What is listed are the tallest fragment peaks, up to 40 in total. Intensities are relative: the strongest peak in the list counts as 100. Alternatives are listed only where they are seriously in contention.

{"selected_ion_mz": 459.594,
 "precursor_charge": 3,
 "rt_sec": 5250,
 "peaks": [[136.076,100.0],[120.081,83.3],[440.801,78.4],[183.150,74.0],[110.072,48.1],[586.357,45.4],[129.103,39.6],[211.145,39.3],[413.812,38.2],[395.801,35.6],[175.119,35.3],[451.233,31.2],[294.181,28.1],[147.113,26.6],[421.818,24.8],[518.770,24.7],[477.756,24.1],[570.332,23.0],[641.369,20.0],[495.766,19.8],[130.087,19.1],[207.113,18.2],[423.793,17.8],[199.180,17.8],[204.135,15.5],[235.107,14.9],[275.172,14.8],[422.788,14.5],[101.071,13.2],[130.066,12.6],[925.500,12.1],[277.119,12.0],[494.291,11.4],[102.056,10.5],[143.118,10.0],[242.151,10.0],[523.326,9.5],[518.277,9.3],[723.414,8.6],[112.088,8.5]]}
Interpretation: PLIQAMHPTLAGK, probability 99%
Modified residues: none; Formula: C62H105N17O16S; Theoretical neutral mass: 1375.7646 Da; Matched intensity: 37%; Bonds covered: 8 of 12; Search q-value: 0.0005; Precursor neutral mass: 1375.760 Da; Cleavage: one end was not made by the enzyme; Order not fixed by the main ion series: P1-L2, I3-Q4, P8-L10
Fragment assignments: 183.150 a2, 110.072 H immonium, 586.357 y6, 129.103 y1-H2O, 211.145 b2, 147.113 y1, 518.770 y10-NH3++, 130.087 y1-NH3, 204.135 y2, 275.172 y3, 101.071 Q immonium, 925.500 y9, 242.151 int LAG, 523.326 b5, 518.277 y10-H2O++, 723.414 y7

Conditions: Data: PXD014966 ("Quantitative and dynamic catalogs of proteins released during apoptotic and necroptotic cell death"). Material from Homo sapiens was analysed. Digested with trypsin. Ions fragmented via HCD.